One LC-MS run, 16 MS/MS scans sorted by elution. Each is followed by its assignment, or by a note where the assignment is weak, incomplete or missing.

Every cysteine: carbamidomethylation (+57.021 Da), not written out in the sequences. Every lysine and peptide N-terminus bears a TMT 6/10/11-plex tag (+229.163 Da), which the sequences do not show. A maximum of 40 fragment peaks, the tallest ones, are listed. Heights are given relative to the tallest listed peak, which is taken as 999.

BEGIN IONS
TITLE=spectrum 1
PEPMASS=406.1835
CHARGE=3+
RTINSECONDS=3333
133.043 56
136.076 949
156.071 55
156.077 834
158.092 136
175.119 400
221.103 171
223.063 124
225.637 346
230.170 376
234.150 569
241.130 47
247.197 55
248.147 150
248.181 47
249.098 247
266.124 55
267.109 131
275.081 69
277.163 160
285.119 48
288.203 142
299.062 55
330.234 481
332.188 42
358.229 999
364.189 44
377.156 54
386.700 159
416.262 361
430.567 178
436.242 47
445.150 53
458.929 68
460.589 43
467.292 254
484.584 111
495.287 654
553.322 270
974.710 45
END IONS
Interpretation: QHYNCEH [95%]
Molecular formula: C48[13C]4H74N15[15N]O16S
Mass error: -0.6 ppm
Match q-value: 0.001
Protein's organism: Homo sapiens
Measured neutral mass: 1215.529 Da
Annotated peaks: {"imm(C(cam))": 133.043, "imm(Y)": 136.076, "y1+": 156.077, "cleaved tag": 230.170, "b2++": 248.147, "y2-H2O+": 267.109, "int NC": 275.081, "y2+": 285.119, "a1+": 330.234, "b1+": 358.229, "b4++": 386.700, "y3+": 445.150, "a2+": 467.292, "b2+": 495.287}

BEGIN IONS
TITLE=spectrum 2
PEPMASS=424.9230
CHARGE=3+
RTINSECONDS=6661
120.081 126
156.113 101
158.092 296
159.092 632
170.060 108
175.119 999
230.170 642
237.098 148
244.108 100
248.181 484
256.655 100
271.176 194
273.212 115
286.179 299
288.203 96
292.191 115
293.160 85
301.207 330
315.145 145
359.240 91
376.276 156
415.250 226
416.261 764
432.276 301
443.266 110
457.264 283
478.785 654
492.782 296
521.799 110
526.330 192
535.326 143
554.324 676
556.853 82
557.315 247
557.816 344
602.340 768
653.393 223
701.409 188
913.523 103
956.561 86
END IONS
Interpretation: ANRVWGALR selected as M+1 [99%]
Molecular formula: C54[13C]4H95N18[15N]O13
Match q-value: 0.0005
Protein's organism: Homo sapiens
Measured neutral mass: 1271.747 Da (M+1 peak)
Annotated peaks: {"y1-NH3+": 158.092, "imm(W)": 159.092, "y1+": 175.119, "cleaved tag": 230.170, "int WG": 244.108, "y2-NH3+": 271.176, "a1+": 273.212, "b3++": 286.179, "y2+": 288.203, "y5-NH3++": 293.160, "b1+": 301.207, "int WGA": 315.145, "y3+": 359.240, "b2+": 415.250, "y4+": 416.261, "b6++": 457.264, "b7++": 492.782, "b3-NH3+": 554.324, "y5+": 602.340, "b4-NH3+": 653.393, "y6+": 701.409, "b6+": 913.523}

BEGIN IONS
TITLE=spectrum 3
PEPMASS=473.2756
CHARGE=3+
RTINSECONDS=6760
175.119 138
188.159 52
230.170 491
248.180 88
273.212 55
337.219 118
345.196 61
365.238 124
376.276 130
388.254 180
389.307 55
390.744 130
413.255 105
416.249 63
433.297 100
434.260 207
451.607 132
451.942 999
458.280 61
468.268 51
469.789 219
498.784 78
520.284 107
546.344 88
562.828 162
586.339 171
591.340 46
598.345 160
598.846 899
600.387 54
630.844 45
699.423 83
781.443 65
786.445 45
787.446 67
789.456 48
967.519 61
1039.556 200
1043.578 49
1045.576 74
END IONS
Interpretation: VEGALSSARAAR selected as M+1 [85%]
Molecular formula: C56[13C]4H106N19[15N]O19
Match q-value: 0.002
Protein's organism: Homo sapiens
Measured neutral mass: 1416.805 Da (M+1 peak)
Annotated peaks: {"y1+": 175.119, "cleaved tag": 230.170, "b2+": 458.280, "b4+": 586.339, "b5+": 699.423}

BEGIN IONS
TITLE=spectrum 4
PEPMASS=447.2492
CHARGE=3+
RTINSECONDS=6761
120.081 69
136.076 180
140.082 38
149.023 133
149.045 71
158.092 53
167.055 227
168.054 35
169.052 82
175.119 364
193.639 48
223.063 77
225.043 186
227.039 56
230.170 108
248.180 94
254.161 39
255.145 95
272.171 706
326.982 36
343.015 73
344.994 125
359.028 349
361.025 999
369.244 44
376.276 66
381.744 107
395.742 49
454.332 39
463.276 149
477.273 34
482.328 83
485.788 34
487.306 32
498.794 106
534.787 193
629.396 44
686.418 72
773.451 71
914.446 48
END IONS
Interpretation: RIFGSYDPR [99%]
Molecular formula: C58[13C]4H95N16[15N]O16
Mass error: +0.8 ppm
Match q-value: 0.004
Protein's organism: Homo sapiens
Measured neutral mass: 1338.726 Da
Annotated peaks: {"imm(F)": 120.081, "imm(Y)": 136.076, "y1-NH3+": 158.092, "y1+": 175.119, "b1++": 193.639, "cleaved tag": 230.170, "y2-H2O+": 254.161, "y2-NH3+": 255.145, "y2+": 272.171, "b5++": 395.742, "b6++": 477.273, "b2-NH3+": 482.328, "b7++": 534.787, "b3-NH3+": 629.396, "b4-NH3+": 686.418, "b5-NH3+": 773.451}

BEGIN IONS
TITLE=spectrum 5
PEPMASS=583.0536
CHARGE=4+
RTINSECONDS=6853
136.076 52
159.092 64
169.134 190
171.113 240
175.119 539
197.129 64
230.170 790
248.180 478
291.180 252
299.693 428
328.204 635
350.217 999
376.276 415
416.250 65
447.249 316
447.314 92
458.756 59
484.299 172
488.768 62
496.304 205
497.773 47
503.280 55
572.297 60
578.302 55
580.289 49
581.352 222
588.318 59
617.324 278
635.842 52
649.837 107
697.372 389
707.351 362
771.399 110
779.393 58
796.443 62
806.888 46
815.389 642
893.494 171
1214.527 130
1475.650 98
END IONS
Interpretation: WSGGPGLREEDTDTPGLRR selected as M+1 [99%]
Molecular formula: C96[13C]4H159N30[15N]O33
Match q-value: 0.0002
Protein's organism: Homo sapiens
Measured neutral mass: 2328.185 Da (M+1 peak)
Annotated peaks: {"imm(W)": 159.092, "int GL": 171.113, "y1+": 175.119, "cleaved tag": 230.170, "y5-NH3++": 291.180, "y5++": 299.693, "y6++": 350.217, "b1+": 416.250, "y4-NH3+": 484.299, "b2+": 503.280, "precursor-H2O++++": 578.302, "y10++": 580.289, "y5-NH3+": 581.352, "b4+": 617.324, "b10++": 649.837, "b11++": 707.351, "b6+": 771.399, "y7-H2O+": 796.443, "b13++": 815.389}

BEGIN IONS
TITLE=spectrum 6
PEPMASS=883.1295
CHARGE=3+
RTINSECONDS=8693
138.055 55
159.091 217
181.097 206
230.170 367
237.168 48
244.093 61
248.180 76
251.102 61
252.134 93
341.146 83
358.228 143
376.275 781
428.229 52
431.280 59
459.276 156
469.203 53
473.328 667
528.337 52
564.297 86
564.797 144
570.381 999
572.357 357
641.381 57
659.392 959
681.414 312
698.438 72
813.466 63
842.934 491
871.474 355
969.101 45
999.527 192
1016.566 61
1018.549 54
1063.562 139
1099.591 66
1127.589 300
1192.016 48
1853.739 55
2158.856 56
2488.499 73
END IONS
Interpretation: QTLSPDQQPTAWSYDQPPK selected as M+2 [99%]
Molecular formula: C113[13C]8H183N27[15N]2O37
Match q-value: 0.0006
Protein's organism: Homo sapiens
Measured neutral mass: 2646.367 Da (M+2 peak)
Annotated peaks: {"imm(W)": 159.091, "cleaved tag": 230.170, "y2++": 237.168, "int DQ": 244.093, "int SY": 251.102, "int PDQ": 341.146, "b1+": 358.228, "y1+": 376.275, "a2+": 431.280, "b2+": 459.276, "int PDQQ": 469.203, "y2+": 473.328, "y3+": 570.381, "b3+": 572.357, "b4-H2O+": 641.381, "b4+": 659.392, "y4-NH3+": 681.414, "y4+": 698.438, "y5+": 813.466, "b6+": 871.474, "b7+": 999.527, "y7+": 1063.562, "a8+": 1099.591, "b8+": 1127.589}

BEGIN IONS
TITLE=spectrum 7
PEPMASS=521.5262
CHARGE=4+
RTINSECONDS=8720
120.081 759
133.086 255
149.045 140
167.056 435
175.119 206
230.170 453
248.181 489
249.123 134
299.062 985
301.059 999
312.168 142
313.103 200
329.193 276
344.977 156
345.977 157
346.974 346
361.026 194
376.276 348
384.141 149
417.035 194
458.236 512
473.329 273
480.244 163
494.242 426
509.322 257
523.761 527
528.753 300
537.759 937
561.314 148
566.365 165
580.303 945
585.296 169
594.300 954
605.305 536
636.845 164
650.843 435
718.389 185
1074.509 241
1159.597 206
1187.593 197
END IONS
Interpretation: none found
Measured neutral mass: 2082.076 Da

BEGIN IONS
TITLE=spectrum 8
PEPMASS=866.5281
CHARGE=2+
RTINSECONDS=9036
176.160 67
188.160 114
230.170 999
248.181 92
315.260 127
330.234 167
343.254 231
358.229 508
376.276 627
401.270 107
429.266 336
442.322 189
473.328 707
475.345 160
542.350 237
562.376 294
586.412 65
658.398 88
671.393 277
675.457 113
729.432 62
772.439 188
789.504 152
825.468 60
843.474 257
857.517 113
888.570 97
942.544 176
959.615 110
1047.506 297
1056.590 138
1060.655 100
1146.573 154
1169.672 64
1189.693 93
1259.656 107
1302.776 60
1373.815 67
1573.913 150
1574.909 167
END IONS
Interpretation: QALETAVNLSVK selected as M+1 [99%]
Molecular formula: C71[13C]8H137N17[15N]2O23
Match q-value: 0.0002
Protein's organism: Homo sapiens
Measured neutral mass: 1731.042 Da (M+1 peak)
Annotated peaks: {"cleaved tag": 230.170, "a1+": 330.234, "b1+": 358.229, "y1+": 376.276, "a2+": 401.270, "b2+": 429.266, "y2+": 475.345, "b3+": 542.350, "y3+": 562.376, "b4+": 671.393, "y4+": 675.457, "b5+": 772.439, "y5+": 789.504, "b6-H2O+": 825.468, "b6+": 843.474, "precursor-NH3++": 857.517, "y6+": 888.570, "b7+": 942.544, "y7+": 959.615, "b8+": 1056.590, "y8+": 1060.655, "b9+": 1169.672, "y9+": 1189.693, "y10+": 1302.776, "y11+": 1373.815}

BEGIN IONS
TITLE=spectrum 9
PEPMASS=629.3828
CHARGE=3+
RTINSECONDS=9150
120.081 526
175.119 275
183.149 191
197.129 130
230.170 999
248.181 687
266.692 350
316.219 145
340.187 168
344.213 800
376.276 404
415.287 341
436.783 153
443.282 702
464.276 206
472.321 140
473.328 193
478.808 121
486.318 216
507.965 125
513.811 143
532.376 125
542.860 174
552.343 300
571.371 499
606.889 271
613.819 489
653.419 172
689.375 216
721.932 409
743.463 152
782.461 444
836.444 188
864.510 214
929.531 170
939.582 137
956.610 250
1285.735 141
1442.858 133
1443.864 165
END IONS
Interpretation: NVPIEFPVIDRK selected as M+1 [99%]
Molecular formula: C82[13C]8H147N19[15N]2O22
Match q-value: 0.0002
Protein's organism: Homo sapiens
Measured neutral mass: 1885.127 Da (M+1 peak)
Annotated peaks: {"imm(F)": 120.081, "int VP": 197.129, "cleaved tag": 230.170, "y2++": 266.692, "a1+": 316.219, "int PIE": 340.187, "b1+": 344.213, "y1+": 376.276, "a2+": 415.287, "b2+": 443.282, "y6++": 478.808, "y2+": 532.376, "y7++": 552.343, "b4+": 653.419, "y10++": 721.932, "y4-NH3+": 743.463, "b5+": 782.461, "b6+": 929.531, "y6-NH3+": 939.582, "y6+": 956.610, "y10+": 1442.858, "y10+ M+1": 1443.864}

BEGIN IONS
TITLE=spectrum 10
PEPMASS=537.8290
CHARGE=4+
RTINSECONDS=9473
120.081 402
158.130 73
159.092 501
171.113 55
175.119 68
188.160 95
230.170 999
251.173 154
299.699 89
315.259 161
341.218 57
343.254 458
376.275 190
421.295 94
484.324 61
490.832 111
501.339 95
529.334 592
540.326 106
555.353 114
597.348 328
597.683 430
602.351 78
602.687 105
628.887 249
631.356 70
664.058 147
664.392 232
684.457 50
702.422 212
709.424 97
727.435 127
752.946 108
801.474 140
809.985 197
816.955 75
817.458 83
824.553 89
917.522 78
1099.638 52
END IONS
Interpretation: LWPTFFERPLVRK selected as M+1 [75%]
Measured neutral mass: 2147.287 Da (M+1 peak)
Annotated peaks: {"imm(F)": 120.081, "imm(W)": 159.092, "cleaved tag": 230.170, "a1+": 315.259, "b1+": 343.254, "y1+": 376.275, "y5++": 421.295, "y6-NH3++": 490.832, "a2+": 501.339, "b2+": 529.334, "y11+++": 540.326, "y7-NH3++": 555.353, "y12+++": 602.351, "y12+++ M+1": 602.687, "y8-NH3++": 628.887, "y9-NH3++": 702.422, "b4-H2O+": 709.424, "b4+": 727.435, "y10-NH3++": 752.946, "y11-NH3++": 801.474, "y11++": 809.985, "y5-NH3+": 824.553}

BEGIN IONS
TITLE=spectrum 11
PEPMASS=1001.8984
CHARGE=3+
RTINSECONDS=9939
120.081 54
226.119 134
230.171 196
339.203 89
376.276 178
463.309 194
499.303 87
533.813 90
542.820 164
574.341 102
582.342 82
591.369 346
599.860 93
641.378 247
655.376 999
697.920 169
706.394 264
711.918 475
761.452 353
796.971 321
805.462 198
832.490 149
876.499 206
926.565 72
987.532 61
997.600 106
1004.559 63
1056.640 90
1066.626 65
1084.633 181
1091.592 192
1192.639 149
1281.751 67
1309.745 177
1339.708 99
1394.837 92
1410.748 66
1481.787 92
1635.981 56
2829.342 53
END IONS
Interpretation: NRLEALASPQIVAAFTSQAVDQSK selected as M+1 [99%]
Molecular formula: C126[13C]8H222N34[15N]2O41
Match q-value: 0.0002
Protein's organism: Homo sapiens
Measured neutral mass: 3002.673 Da (M+1 peak)
Annotated peaks: {"imm(F)": 120.081, "int PQ": 226.119, "cleaved tag": 230.171, "int PQI": 339.203, "y1+": 376.276, "y2+": 463.309, "b7++": 499.303, "b8-H2O++": 533.813, "b8++": 542.820, "y3-NH3+": 574.341, "b9-H2O++": 582.342, "y3+": 591.369, "b10++": 655.376, "y4+": 706.394, "b11++": 711.918, "b12++": 761.452, "b13++": 796.971, "y5+": 805.462, "b14++": 832.490, "y6+": 876.499, "b6+": 926.565, "y7-NH3+": 987.532, "b7+": 997.600, "y7+": 1004.559, "a8+": 1056.640, "b8-H2O+": 1066.626, "b8+": 1084.633, "y8+": 1091.592, "y9+": 1192.639, "a10+": 1281.751, "b10+": 1309.745, "y10+": 1339.708, "y11+": 1410.748, "y12+": 1481.787}

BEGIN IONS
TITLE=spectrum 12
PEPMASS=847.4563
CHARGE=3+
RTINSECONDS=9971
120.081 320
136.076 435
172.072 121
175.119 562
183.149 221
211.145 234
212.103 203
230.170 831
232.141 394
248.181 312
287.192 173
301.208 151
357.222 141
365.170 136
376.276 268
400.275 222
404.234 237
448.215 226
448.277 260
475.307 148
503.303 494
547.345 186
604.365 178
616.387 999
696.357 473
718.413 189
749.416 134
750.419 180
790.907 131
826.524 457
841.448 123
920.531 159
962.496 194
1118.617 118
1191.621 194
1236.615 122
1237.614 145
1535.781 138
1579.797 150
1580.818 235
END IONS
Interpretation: SSVLPLYENTFQELQVMRR selected as M+1 [90%]
Molecular formula: C110[13C]4H184N29[15N]O33S
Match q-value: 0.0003
Protein's organism: Homo sapiens
Measured neutral mass: 2539.347 Da (M+1 peak)
Annotated peaks: {"imm(F)": 120.081, "imm(Y)": 136.076, "y1+": 175.119, "cleaved tag": 230.170, "b2+": 404.234, "a3+": 475.307, "b3+": 503.303, "b4+": 616.387, "b6+": 826.524, "precursor-NH3+++": 841.448, "y15++": 962.496}

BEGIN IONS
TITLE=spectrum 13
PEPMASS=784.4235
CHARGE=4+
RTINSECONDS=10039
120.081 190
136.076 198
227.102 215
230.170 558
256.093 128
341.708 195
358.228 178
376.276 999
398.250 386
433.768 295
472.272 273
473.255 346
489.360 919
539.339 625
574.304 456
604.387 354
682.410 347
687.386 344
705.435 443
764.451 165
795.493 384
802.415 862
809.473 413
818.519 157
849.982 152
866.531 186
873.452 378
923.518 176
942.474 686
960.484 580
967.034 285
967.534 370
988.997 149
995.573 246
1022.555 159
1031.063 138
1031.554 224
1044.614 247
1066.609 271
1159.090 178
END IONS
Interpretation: QDTLDASLQSFQQERLPEITDLK selected as M+1 [95%]
Molecular formula: C131[13C]8H227N33[15N]2O46
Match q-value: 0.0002
Protein's organism: Homo sapiens
Measured neutral mass: 3133.665 Da (M+1 peak)
Annotated peaks: {"imm(F)": 120.081, "int PE": 227.102, "cleaved tag": 230.170, "b1+": 358.228, "y1+": 376.276, "b2+": 473.255, "y2+": 489.360, "b3+": 574.304, "y3+": 604.387, "b4+": 687.386, "y4+": 705.435, "b5+": 802.415, "y5+": 818.519, "y12++": 849.982, "b6+": 873.452, "y13++": 923.518, "b7-H2O+": 942.474, "b7+": 960.484, "y14++": 967.034, "y14++ M+1": 967.534, "b15++": 988.997, "y15-NH3++": 1022.555, "y15++": 1031.063, "y7+": 1044.614}

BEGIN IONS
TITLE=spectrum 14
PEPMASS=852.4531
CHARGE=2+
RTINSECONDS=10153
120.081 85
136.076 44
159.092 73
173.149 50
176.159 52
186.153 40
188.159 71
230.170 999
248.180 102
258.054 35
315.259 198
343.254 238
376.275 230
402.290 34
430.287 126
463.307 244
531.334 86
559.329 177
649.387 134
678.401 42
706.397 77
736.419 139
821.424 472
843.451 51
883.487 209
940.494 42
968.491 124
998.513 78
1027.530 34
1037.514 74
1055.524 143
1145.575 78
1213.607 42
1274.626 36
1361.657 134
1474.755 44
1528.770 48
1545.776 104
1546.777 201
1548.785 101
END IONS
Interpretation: LSEFDFSWSK [99%]
Molecular formula: C75[13C]8H120N14[15N]2O22
Mass error: -3.3 ppm
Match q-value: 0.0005
Protein's organism: Homo sapiens
Measured neutral mass: 1702.892 Da
Annotated peaks: {"imm(F)": 120.081, "imm(W)": 159.092, "cleaved tag": 230.170, "a1+": 315.259, "b1+": 343.254, "y1+": 376.275, "a2+": 402.290, "b2+": 430.287, "y2+": 463.307, "a3+": 531.334, "b3+": 559.329, "y3+": 649.387, "a4+": 678.401, "b4+": 706.397, "y4+": 736.419, "b5+": 821.424, "precursor-H2O++": 843.451, "y5+": 883.487, "a6+": 940.494, "b6+": 968.491, "y6+": 998.513, "a7+": 1027.530, "b7-H2O+": 1037.514, "b7+": 1055.524, "y7+": 1145.575, "y8+": 1274.626, "y9+": 1361.657}

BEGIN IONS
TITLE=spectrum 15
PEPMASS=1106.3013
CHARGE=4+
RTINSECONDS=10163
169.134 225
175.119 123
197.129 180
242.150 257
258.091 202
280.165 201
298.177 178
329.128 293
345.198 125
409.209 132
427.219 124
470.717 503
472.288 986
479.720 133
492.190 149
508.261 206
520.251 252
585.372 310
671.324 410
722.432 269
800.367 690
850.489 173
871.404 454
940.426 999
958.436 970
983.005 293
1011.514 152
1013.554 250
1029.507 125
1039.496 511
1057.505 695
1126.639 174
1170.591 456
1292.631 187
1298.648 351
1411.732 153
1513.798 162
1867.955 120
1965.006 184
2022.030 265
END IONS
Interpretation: DYYEASVLQLPVTEPCAYAGPPQENCLLYQHLPVTR selected as M+1 [99%]
Molecular formula: C196[13C]4H303N48[15N]O60S2
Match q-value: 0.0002
Protein's organism: Homo sapiens
Measured neutral mass: 4421.176 Da (M+1 peak)
Annotated peaks: {"int PV-CO": 169.134, "y1+": 175.119, "int PV": 197.129, "int LQ": 242.150, "int PC": 258.091, "int PVT-H2O": 280.165, "int PVT": 298.177, "int PCA": 329.128, "b1+": 345.198, "int PVTE": 427.219, "y4+": 472.288, "int PCAY": 492.190, "b2+": 508.261, "y5+": 585.372, "b3+": 671.324, "y6+": 722.432, "b4+": 800.367, "y7+": 850.489, "b5+": 871.404, "b6-H2O+": 940.426, "b6+": 958.436, "y16++": 983.005, "y17++": 1011.514, "y8+": 1013.554, "a7+": 1029.507, "b7-H2O+": 1039.496, "b7+": 1057.505, "y9+": 1126.639, "b8+": 1170.591, "y22++": 1292.631, "b9+": 1298.648, "b10+": 1411.732, "y12+": 1513.798, "y15+": 1867.955, "y16+": 1965.006, "y17+": 2022.030}

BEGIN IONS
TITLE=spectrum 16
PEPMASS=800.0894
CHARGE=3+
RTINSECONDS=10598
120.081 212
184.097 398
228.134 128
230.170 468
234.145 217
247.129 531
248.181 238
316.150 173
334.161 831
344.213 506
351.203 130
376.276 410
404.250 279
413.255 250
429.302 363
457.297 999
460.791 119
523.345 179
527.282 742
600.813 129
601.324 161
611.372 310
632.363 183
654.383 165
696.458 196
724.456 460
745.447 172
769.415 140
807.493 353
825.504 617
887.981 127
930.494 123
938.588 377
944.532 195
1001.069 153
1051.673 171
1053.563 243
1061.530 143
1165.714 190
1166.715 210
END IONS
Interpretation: RIFEYDFLSVEDMFK selected as M+1 [85%]
Molecular formula: C107[13C]8H171N21[15N]2O30S
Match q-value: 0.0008
Protein's organism: Homo sapiens
Measured neutral mass: 2397.246 Da (M+1 peak)
Annotated peaks: {"imm(F)": 120.081, "cleaved tag": 230.170, "y1+": 376.276, "y2+": 523.345, "b6++": 527.282, "b7++": 600.813, "y3+": 654.383, "y4+": 769.415, "b6+": 1053.563}

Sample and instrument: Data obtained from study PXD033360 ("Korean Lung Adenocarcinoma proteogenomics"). Organism of origin: Homo sapiens. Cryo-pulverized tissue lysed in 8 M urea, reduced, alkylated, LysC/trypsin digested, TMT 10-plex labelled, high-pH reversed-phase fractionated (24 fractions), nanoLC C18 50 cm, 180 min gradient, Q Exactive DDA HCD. Digestion of the proteins employed trypsin. Precursors were fragmented using HCD; instrument: Q Exactive.